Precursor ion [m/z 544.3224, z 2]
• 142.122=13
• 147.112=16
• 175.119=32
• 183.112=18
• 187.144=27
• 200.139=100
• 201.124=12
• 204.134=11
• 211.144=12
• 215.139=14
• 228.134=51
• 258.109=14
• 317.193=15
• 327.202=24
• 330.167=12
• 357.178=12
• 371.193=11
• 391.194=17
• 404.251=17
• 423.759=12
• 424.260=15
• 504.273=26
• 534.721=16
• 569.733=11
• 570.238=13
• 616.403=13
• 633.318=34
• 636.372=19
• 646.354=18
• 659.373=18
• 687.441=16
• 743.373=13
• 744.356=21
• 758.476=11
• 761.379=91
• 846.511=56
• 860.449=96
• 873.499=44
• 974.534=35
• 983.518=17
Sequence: ITDAALVSAVK
How sure: 0.99
PTMs: none; Monoisotopic mass: 1086.6285 Da; Precursor mass error: +1.6 ppm; Share of listed intensity explained: 19%; Bonds covered: 6 of 10; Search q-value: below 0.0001; Order taken from the database: I1-T2, L6-V7, S8-V10
Fragment matches:
• 142.122=13 ?
• 147.112=16 y1
• 175.119=32 ?
• 183.112=18 ?
• 187.144=27 a2
• 200.139=100 ?
• 201.124=12 ?
• 204.134=11 ?
• 211.144=12 ?
• 215.139=14 b2
• 228.134=51 ?
• 258.109=14 int(DAA)
• 317.193=15 ?
• 327.202=24 ?
• 330.167=12 b3
• 357.178=12 ?
• 371.193=11 int(DAAL)
• 391.194=17 ?
• 404.251=17 y4
• 423.759=12 ?
• 424.260=15 ?
• 504.273=26 ?
• 534.721=16 ?
• 569.733=11 ?
• 570.238=13 ?
• 616.403=13 y6
• 633.318=34 ?
• 636.372=19 ?
• 646.354=18 ?
• 659.373=18 ?
• 687.441=16 y7
• 743.373=13 ?
• 744.356=21 ?
• 758.476=11 y8
• 761.379=91 ?
• 846.511=56 ?
• 860.449=96 ?
• 873.499=44 y9
• 974.534=35 ?
• 983.518=17 ?

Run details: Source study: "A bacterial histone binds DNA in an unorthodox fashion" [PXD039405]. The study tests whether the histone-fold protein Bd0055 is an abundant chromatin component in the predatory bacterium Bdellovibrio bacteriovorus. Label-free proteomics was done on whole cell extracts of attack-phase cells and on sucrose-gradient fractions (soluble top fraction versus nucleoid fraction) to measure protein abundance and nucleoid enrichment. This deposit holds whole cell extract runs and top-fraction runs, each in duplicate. Sample details: organism: Bdellovibrio bacteriovorus; material: cells; extract: whole cell extract; method: Q Exactive, HCD, 120 min gradient. The peptides result from digestion with trypsin. Tandem mass spectra were obtained by HCD.